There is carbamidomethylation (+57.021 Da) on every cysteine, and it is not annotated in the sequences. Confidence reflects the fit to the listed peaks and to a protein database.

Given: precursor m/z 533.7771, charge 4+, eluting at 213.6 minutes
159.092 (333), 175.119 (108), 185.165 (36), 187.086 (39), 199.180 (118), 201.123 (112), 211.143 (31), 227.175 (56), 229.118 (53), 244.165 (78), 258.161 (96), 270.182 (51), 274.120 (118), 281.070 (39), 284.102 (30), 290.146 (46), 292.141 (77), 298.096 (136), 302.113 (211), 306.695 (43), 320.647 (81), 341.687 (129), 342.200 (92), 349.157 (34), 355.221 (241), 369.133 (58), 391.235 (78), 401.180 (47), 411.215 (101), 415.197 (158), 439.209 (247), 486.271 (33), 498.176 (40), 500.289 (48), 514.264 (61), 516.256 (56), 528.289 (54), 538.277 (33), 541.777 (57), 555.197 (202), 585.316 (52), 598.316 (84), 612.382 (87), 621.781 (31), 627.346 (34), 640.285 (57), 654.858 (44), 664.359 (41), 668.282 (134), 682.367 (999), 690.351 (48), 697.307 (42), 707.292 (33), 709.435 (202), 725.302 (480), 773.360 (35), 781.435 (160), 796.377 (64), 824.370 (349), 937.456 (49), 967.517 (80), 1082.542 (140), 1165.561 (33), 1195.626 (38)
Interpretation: CHAEGIGVIIDWVPGHFPK
Est. probability: 65%
Alternative assignments: CHAEGIGVILDWVPGHFPK (30%)
The sequence fits with Ile and with Leu.
Measured neutral mass: 2131.079 Da
Interpreted peaks (best match):
159.092 immonium W
199.180 internal II-CO
201.123 internal ID-CO
227.175 internal II
229.118 internal ID
244.165 y2+
270.182 internal IGV
274.120 internal DW-CO
292.141 internal PGH
298.096 b2+
302.113 internal DW
341.687 y6++
342.200 internal IID
369.133 b3+
391.235 y3+
401.180 internal DWV
415.197 internal IDW
439.209 internal PGHF
498.176 b4+
514.264 internal IDWV
528.289 y4+
541.777 y9++
555.197 b5+
585.316 y5+
598.316 y10++
640.285 a6+
654.858 y11++
668.282 b6+
682.367 y6+
697.307 a7+
707.292 b7-H2O+
725.302 b7+
781.435 y7+
796.377 a8+
824.370 b8+
937.456 b9+
967.517 y8+
1082.542 y9+
1165.561 b11+
1195.626 y10+

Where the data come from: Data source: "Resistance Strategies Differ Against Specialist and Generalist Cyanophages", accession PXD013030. The sample: organism: Synechococcus; treatment: cyanophage infection. The peptides result from digestion with trypsin. Instrument: Q Exactive, HCD.